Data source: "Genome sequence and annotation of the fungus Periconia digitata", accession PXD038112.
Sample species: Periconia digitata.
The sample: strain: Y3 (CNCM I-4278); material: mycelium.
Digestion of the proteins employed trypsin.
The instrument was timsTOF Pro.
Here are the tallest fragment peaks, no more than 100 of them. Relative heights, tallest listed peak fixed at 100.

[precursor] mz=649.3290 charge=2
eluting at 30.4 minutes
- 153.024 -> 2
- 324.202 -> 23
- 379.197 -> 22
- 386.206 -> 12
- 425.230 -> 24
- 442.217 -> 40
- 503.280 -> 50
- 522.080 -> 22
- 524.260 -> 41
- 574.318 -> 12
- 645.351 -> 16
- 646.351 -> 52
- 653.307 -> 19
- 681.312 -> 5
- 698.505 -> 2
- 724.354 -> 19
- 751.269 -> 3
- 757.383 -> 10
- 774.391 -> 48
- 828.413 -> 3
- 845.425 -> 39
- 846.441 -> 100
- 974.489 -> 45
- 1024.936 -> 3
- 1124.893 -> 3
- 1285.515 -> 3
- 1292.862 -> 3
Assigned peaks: y7-NH3 2+ = 379.197, y3-H2O = 386.206, y4 = 503.280, b5 = 524.260, y5 = 574.318, y6 = 645.351, b6 = 653.307, b7 = 724.354, y7-NH3 = 757.383, y7 = 774.391, y8-NH3 = 828.413, y8 = 845.425, y9 = 974.489
Proposed sequence: (pyro)-QLVEAEAAVQEK (prob. 99%)
Precursor error: -9.8 ppm | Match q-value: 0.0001 | Taxon: Periconia digitata | Measured neutral mass: 1296.643 Da